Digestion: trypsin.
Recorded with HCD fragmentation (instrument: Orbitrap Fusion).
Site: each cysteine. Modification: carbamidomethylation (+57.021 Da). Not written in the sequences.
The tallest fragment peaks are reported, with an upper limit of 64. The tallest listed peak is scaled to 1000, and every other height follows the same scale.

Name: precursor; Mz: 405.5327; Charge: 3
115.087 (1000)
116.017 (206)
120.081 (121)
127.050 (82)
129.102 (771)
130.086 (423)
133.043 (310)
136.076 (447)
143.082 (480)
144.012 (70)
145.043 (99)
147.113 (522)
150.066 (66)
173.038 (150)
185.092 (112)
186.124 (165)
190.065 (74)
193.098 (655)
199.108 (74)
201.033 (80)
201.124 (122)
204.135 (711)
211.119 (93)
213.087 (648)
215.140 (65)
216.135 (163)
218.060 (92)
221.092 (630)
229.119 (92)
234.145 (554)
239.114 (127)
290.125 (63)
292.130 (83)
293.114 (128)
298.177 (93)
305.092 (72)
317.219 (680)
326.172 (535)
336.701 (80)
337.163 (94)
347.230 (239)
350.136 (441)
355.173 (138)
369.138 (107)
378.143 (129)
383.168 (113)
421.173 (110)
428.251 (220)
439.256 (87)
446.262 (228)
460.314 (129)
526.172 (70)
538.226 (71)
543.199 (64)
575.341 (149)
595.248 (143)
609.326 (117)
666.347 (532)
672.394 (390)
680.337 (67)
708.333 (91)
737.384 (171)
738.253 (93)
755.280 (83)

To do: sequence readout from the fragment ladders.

A precursor at m/z 405.5327 with charge 3+ means a neutral mass of 1213.576 Da.

y ladder, starting at 19.018 for water plus a proton, read from the C-terminus:
y1 147.113: +128.095 = K
y2 234.145: +87.032 = S
y3 347.230: +113.085 = L/I
y4 460.314: +113.084 = L/I
y5 575.341: +115.027 = D
y6 672.394: +97.053 = P
Last y ion to whole peptide (MH+): 542.19 = residues left unassigned

From the N-terminus, the b series, with one proton (1.007) as its origin:
b2 218.060: +217.053 = a gap that may be C(+57.02) + G (this step gives no order)
b3 305.092: +87.032 = S
b5 543.199: +238.107 = a gap that may be H + T (this step gives no order)
b7 755.280: +212.081 = a gap that may be D + P (this step gives no order)

So far the sequence reads [217.053 Da]S[238.107 Da]PDLLSK, with masses in place of the unread parts. Read L as L or I.

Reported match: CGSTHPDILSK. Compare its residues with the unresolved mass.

- C(cam)G: calculated 217.052, observed 217.053
- TH: calculated 238.107, observed 238.107
The peptide's calculated mass is 1213.576 Da.

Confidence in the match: 0.99
Fragment annotation: 147.113 y1+, 234.145 y2+, 347.230 y3+, 460.314 y4+, 575.341 y5+, 672.394 y6+, 336.701 y6++, 218.060 b2+, 305.092 b3+, 543.199 b5+, 755.280 b7+, 378.143 b7++, 129.102 y1-H2O+, 130.086 y1-NH3+, 216.135 y2-H2O+, 369.138 b7-H2O++, 133.043 a1+, 190.065 a2+, 326.172 int. PDI, 383.168 int. GSTH, 439.256 int. PDIL